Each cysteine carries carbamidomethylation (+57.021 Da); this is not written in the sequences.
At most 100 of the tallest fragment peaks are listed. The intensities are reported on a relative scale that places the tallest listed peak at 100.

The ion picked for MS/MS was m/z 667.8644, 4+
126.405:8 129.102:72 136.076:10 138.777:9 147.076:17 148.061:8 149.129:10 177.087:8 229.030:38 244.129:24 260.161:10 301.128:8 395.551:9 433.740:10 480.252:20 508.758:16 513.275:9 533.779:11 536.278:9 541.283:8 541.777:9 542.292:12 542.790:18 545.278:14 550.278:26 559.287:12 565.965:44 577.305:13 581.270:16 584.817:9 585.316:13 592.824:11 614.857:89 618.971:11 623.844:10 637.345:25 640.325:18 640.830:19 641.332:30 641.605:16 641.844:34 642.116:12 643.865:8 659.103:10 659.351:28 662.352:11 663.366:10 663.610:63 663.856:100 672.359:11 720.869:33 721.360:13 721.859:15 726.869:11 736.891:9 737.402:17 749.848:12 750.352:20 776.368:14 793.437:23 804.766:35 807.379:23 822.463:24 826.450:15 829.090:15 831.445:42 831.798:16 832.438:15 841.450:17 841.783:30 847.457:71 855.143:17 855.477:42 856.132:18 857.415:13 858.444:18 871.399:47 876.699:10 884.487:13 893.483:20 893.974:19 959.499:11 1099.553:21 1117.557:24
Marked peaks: y2 = 177.087; b7-NH3²⁺ = 433.740; int(QVRE) = 513.275; b9-NH3²⁺ = 533.779; b9²⁺ = 542.292; y11²⁺ = 614.857; b11²⁺ = 663.366; prec-NH3⁴⁺ = 663.610; y12-NH3²⁺ = 663.856; b12²⁺ = 720.869; y13²⁺ = 736.891; y14²⁺ = 793.437; y21³⁺ = 804.766; b21³⁺ = 831.445; y22³⁺ = 847.457; b22³⁺ = 855.143; b22³⁺ 13C = 855.477; y16-H2O²⁺ = 884.487; y16²⁺ = 893.483
Likeliest peptide: KQVRELEAELEDERKQRALAVAS - probable, 90%
Mods: none
Molecular formula: C112H194N36O39
Theoretical neutral mass: 2667.4304 Da
Error: -0.7 ppm
Bonds covered: 9 of 22
Protein: Myosin-10 (MYH10, P35580)
Position in protein: 1596-1618
Neutral mass: 2667.428 Da
Order not fixed by the main ion series: V3-E7, A8-E9, E13-V21

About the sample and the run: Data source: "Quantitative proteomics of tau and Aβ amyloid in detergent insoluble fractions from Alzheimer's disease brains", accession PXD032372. Sample: Homo sapiens. Recorded for this sample: material: frontal cortex; clinical group: Alzheimer's disease. The enzyme used for digestion was Lys-N. How were the spectra acquired? On Orbitrap Eclipse, using HCD.